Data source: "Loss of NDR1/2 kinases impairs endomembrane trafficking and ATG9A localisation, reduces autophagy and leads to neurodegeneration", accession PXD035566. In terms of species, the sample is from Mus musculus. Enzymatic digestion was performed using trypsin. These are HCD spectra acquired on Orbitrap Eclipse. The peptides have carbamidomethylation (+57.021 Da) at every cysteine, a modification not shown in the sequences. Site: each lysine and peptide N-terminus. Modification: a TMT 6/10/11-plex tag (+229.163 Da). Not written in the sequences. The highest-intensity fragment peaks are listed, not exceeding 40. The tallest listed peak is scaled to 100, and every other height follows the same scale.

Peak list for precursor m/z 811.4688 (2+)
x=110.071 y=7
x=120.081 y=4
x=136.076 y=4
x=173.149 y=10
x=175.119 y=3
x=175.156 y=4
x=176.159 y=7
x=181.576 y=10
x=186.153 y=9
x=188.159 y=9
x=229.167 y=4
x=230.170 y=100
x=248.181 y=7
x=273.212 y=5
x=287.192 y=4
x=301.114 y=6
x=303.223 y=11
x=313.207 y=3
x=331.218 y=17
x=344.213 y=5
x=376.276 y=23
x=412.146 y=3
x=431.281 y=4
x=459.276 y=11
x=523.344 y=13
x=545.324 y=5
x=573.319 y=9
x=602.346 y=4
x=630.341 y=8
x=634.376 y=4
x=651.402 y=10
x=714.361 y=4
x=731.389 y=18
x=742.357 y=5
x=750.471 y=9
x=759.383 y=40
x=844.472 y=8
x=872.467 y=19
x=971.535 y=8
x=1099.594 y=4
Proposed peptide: TQNGEIVQFK 99%
PTMs: only the fixed ones | Formula: C67[13C]8H122N16[15N]2O21 | Monoisotopic mass: 1620.9241 Da | Error: -0.6 ppm | Intensity explained: 77% | From protein: Disco-interacting protein 2 homolog B (Dip2b, Q3UH60) | Position in protein: 469-478 | Taxon: Mus musculus
Explained peaks: 230.170 -> whole tag, 759.383 -> b(5), 376.276 -> y(1), 872.467 -> b(6), 731.389 -> a(5), 331.218 -> b(1), 523.344 -> y(2), 303.223 -> a(1), 459.276 -> b(2), 651.402 -> y(3), 750.471 -> y(4), 573.319 -> b(3), 630.341 -> b(4), 971.535 -> b(7), 844.472 -> a(6), 301.114 -> int. NGE, 742.357 -> b(5)-NH3, 545.324 -> a(3), 1099.594 -> b(8), 431.281 -> a(2), 634.376 -> y(3)-NH3, 602.346 -> a(4), 120.081 -> immonium F